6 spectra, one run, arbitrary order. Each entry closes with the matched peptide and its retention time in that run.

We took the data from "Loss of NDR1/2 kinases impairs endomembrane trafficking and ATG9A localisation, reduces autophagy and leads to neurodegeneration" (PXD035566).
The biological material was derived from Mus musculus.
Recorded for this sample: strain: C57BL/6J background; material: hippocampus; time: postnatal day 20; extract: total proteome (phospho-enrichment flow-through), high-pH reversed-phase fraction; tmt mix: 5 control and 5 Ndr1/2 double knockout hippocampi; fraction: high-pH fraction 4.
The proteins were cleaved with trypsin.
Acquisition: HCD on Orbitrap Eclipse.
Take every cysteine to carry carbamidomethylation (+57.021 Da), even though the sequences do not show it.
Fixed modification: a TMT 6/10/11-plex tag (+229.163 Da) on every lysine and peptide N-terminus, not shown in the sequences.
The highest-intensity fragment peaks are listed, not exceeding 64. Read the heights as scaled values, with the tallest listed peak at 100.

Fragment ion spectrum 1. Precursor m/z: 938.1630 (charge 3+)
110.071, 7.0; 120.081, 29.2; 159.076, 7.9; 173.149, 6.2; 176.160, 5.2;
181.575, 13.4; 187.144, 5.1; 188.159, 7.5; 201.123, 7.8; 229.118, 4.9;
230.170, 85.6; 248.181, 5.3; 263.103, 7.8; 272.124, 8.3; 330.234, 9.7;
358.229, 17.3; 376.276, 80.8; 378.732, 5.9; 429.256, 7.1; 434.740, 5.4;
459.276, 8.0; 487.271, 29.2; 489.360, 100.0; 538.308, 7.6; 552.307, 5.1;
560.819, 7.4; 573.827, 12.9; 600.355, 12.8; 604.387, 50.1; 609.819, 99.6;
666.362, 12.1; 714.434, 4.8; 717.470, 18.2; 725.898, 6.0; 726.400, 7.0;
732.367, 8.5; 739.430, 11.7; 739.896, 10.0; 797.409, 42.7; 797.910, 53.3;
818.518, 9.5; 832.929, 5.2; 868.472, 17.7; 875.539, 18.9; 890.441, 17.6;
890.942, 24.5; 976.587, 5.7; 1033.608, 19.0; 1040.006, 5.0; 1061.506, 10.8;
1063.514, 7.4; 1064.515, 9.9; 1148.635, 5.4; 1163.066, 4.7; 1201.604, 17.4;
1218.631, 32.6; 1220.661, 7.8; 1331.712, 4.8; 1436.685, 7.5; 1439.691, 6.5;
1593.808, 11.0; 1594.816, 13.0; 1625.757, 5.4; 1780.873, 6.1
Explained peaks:
y1 +K	376.28
y2 +I	489.36
y3 +D	604.39
y4 +I	717.47
y5 +T	818.52
y6 +G	875.54
y7 +T	976.59
y8 +G	1033.61
y9 +D	1148.64
b1 +Q	358.23
b2 +E	487.27
b3 +I	600.36
b4(2+) +R	378.73
b7(2+) +EAF	552.31
b8 +D	1218.63
b8(2+)	609.82
b9 +L	1331.71
b9(2+)	666.36
b10(2+) +F	739.90
b11 +D	1593.81
b11(2+)	797.41
b12(2+) +A	832.93
b13(2+) +D	890.44
b4-NH3	739.43
b5-NH3	868.47
b5-NH3(2+)	434.74
b8-NH3	1201.60
b17-NH3(2+)	1040.01
a1	330.23
a2	459.28
int. GT	159.08
int. DL-CO	201.12
int. DL	229.12
int. FD	263.10
Imm-F	120.08
cleaved tag	230.17
b11(2+)+i	797.91
b13(2+)+i	890.94
b11+i	1594.82
Ranking:
#1 QEIREAFDLFDADGTGTIDIK (99%)
tR = 141.3 min

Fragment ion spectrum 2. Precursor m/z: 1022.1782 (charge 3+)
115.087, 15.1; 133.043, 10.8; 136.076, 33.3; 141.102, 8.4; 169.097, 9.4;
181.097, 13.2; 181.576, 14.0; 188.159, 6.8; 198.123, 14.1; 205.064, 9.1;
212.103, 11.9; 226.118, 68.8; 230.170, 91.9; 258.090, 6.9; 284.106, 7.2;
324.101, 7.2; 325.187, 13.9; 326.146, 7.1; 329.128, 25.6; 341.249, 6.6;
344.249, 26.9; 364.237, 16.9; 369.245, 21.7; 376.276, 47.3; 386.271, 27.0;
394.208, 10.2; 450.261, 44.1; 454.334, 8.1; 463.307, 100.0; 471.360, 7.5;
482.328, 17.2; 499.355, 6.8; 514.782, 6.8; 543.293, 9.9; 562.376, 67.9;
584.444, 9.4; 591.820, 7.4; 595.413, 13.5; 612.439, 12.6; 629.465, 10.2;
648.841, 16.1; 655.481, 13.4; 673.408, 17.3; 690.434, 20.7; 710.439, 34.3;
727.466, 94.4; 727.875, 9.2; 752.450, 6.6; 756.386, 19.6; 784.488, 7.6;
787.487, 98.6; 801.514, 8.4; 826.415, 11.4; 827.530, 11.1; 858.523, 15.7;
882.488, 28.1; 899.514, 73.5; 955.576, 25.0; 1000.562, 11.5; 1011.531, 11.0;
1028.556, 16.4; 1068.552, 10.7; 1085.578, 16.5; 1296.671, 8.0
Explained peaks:
y1 +K	376.28
y2 +S	463.31
y3 +V	562.38
y4 +Q	690.43
y5 +P	787.49
y6 +A	858.52
y7 +P	955.58
b1 +R	386.27
b2 +L	499.36
b3 +L	612.44
b4 +D	727.47
b4(2+)	364.24
b5 +G	784.49
b6 +D	899.51
b6(2+)	450.26
b7 +E	1028.56
b7(2+)	514.78
b8 +G	1085.58
b8(2+)	543.29
b9(2+) +P	591.82
b10 +N	1296.67
b10(2+)	648.84
b12(2+) +TG	727.88
b13(2+) +G	756.39
y4-NH3	673.41
b2-NH3	482.33
b3-NH3	595.41
b4-NH3	710.44
b6-NH3	882.49
b7-NH3	1011.53
b8-NH3	1068.55
a2	471.36
a3	584.44
a7	1000.56
int. PA-CO	141.10
int. PA	169.10
int. PQ-CO	198.12
int. GM[Oxidation]	205.06
int. PN	212.10
int. PQ	226.12
int. CP	258.09
int. YC	324.10
int. PQV	325.19
int. CPA	329.13
int. PAPQ	394.21
Imm-C(cam)	133.04
Imm-Y	136.08
cleaved tag	230.17
Ranking:
#1 RLLDGDEGPNTGGM[Oxidation]GAYCPAPQVSK (99%)
tR = 74.8 min

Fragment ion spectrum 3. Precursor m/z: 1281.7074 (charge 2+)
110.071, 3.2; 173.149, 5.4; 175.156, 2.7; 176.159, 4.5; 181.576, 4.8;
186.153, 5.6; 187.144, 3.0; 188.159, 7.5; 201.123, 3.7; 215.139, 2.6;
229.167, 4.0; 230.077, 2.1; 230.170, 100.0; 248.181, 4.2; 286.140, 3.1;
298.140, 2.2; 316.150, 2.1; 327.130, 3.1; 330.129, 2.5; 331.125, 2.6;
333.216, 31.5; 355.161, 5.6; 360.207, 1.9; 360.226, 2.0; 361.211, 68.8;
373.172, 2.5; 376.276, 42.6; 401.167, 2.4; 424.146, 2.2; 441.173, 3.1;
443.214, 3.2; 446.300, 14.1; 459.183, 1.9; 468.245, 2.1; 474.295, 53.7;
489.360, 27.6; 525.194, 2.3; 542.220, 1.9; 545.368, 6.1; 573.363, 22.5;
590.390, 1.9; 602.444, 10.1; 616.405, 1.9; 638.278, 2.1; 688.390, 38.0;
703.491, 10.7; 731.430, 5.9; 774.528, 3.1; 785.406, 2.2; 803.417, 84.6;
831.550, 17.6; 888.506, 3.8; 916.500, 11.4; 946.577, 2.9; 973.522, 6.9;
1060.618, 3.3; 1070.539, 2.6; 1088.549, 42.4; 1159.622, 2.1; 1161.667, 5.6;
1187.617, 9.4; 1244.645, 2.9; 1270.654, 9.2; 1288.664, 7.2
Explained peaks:
y1 +K	376.28
y2 +L	489.36
y3 +I	602.44
y4 +T	703.49
y5 +A	774.53
y6 +G	831.55
y7 +D	946.58
y8 +N	1060.62
y9 +T	1161.67
b1 +M	361.21
b2 +L	474.30
b3 +V	573.36
b4 +D	688.39
b5 +D	803.42
b6 +I	916.50
b7 +G	973.52
b8 +D	1088.55
b9 +V	1187.62
b10 +T	1288.66
b5-H2O	785.41
b8-H2O	1070.54
b10-H2O	1270.65
a1	333.22
a2	446.30
a3	545.37
a6	888.51
a9	1159.62
int. TI-CO	187.14
int. VT	201.12
int. TI	215.14
int. ND	230.08
int. DIG	286.14
int. DVT-H2O	298.14
int. DVT	316.15
int. VDD	330.13
int. TND	331.13
int. GDVT	373.17
int. DDIG	401.17
int. LVDD	443.21
cleaved tag	230.17
Ranking:
#1 MLVDDIGDVTITNDGATILK (99%)
tR = 147.3 min

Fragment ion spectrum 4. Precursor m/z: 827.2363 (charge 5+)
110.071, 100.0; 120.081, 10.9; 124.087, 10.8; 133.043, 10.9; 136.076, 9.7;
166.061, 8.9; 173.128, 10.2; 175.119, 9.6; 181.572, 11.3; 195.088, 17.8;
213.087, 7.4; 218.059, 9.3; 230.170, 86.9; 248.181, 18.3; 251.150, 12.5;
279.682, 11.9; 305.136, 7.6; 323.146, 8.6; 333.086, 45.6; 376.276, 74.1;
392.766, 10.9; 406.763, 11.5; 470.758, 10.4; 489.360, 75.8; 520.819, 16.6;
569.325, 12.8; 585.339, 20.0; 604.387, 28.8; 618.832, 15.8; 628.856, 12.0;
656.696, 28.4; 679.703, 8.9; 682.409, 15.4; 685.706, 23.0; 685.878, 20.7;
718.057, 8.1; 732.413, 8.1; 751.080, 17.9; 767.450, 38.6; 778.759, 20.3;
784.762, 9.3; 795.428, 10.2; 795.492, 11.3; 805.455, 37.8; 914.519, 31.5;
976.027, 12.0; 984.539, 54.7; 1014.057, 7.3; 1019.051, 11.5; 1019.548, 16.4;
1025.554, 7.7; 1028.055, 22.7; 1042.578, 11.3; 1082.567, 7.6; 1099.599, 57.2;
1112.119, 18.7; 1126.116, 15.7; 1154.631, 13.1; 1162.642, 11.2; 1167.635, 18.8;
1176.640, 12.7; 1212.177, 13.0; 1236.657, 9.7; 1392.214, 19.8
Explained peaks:
y1 +K	376.28
y2 +L	489.36
y3 +D	604.39
y4 +Y	767.45
y5 +F	914.52
y6 +Q	1042.58
y7 +G	1099.60
y8 +H	1236.66
y8(2+)	618.83
b5(2+)	406.76
b7(2+) +VE	520.82
b8(2+) +E	585.34
b9(2+) +S	628.86
b10(2+) +N	685.88
b15(2+)	984.54
b15(3+)	656.70
b16(2+) +S	1028.06
b16(3+)	685.71
b17(3+) +P	718.06
b18(2+) +V	1126.12
b18(3+)	751.08
b19(2+) +T	1176.64
b19(3+)	784.76
b23(2+)	1392.21
y6-NH3	1025.55
y7-NH3	1082.57
b3-NH3	569.33
b4-NH3	682.41
b5-NH3	795.49
b15-NH3(2+)	976.03
b16-H2O(2+)	1019.05
b16-NH3(2+)	1019.55
b19-H2O(2+)	1167.64
int. HG	195.09
int. CG	218.06
int. IH	251.15
int. HGQ	323.15
int. CGD	333.09
Imm-H	110.07
Imm-F	120.08
Imm-C(cam)	133.04
Imm-Y	136.08
cleaved tag	230.17
Ranking:
#1 AREILVEESNVQRVDSPVTVCGDIHGQFYDLK (99%)
tR = 104.6 min

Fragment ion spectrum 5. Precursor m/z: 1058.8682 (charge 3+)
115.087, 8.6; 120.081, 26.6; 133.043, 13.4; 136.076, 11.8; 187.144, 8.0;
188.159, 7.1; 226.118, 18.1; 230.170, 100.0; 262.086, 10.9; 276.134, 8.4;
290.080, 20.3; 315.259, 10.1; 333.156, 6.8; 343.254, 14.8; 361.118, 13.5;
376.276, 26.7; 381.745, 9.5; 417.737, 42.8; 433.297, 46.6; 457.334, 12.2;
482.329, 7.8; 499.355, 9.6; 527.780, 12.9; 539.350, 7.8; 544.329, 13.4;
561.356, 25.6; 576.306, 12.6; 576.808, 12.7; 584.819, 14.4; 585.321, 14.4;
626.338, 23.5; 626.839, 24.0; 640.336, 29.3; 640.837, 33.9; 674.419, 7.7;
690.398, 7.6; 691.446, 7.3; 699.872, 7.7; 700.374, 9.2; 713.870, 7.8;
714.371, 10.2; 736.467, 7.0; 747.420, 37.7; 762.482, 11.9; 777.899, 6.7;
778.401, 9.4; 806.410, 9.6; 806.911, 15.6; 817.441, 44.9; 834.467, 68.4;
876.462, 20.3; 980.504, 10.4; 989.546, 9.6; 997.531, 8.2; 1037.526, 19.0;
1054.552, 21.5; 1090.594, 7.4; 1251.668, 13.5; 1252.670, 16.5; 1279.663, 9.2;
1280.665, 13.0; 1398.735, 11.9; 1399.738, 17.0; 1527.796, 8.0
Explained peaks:
y1 +K	376.28
y2 +G	433.30
y3 +Q	561.36
y4 +E	690.40
y5 +G	747.42
y6 +E	876.46
y7 +L	989.55
y8 +T	1090.59
b1 +L	343.25
b2 +R	499.36
b5 +GYD	834.47
b5(2+)	417.74
b6 +Y	997.53
b7 +G	1054.55
b7(2+)	527.78
b8(2+) +P	576.31
b9 +Q	1279.66
b9(2+)	640.34
b10(2+) +F	713.87
b11(2+) +Q	777.90
b12(2+) +G	806.41
y3-NH3	544.33
b2-NH3	482.33
b3-NH3	539.35
b5-NH3	817.44
b6-NH3	980.50
b7-NH3	1037.53
a1	315.26
a9	1251.67
int. PQ	226.12
int. CE-CO	262.09
int. QF	276.13
int. CE	290.08
int. FQG	333.16
int. CEA	361.12
Imm-F	120.08
Imm-C(cam)	133.04
Imm-Y	136.08
cleaved tag	230.17
b8(2+)+i	576.81
b9(2+)+i	640.84
b10(2+)+i	714.37
b11(2+)+i	778.40
b12(2+)+i	806.91
a9+i	1252.67
b9+i	1280.67
Ranking:
#1 LRGYDYGPQFQGICEATLEGEQGK (99%)
tR = 106.5 min

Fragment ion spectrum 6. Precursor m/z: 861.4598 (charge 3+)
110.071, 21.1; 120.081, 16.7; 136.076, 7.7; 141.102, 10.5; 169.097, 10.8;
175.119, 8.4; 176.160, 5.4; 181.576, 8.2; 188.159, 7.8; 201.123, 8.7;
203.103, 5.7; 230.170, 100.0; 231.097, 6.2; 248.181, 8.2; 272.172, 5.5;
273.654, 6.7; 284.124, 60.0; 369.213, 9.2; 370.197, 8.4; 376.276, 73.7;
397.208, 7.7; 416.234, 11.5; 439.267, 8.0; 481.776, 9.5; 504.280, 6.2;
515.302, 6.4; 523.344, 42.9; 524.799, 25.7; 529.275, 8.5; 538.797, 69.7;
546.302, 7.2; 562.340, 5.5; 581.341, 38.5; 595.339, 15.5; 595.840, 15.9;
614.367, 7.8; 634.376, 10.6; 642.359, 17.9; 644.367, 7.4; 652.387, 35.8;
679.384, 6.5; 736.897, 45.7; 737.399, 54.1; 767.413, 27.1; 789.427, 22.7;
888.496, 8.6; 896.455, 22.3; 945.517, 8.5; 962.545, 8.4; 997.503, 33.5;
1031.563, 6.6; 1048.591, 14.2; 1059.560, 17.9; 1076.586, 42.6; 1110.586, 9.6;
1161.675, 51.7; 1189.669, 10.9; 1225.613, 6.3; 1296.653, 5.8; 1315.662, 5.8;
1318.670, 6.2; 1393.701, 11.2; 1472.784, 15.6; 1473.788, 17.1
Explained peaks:
y1 +K	376.28
y2 +F	523.34
y3 +E	652.39
y4 +D	767.41
y5 +E	896.46
y6 +T	997.50
y7 +I	1110.59
y8 +D	1225.61
y9 +A	1296.65
y10 +P	1393.70
b2 +CR	546.30
b2(2+)	273.65
b6	962.55
b6(2+)	481.78
b7 +N	1076.59
b7(2+)	538.80
b8 +L	1189.67
b8(2+)	595.34
b10(2+) +PA	679.38
b11 +D	1472.78
b11(2+)	736.90
y3-H2O	634.38
b2-NH3	529.28
b3-NH3	642.36
b4-NH3	789.43
b5-NH3	888.50
b6-NH3	945.52
b7-NH3	1059.56
a7	1048.59
a8	1161.68
int. PA-CO	141.10
int. PA	169.10
int. TE-CO	203.10
int. TE	231.10
int. PAD	284.12
int. LPAD	397.21
Imm-F	120.08
cleaved tag	230.17
b8(2+)+i	595.84
b11(2+)+i	737.40
b11+i	1473.79
Ranking:
#1 CRLFVGNLPADITEDEFK (99%)
tR = 120.6 min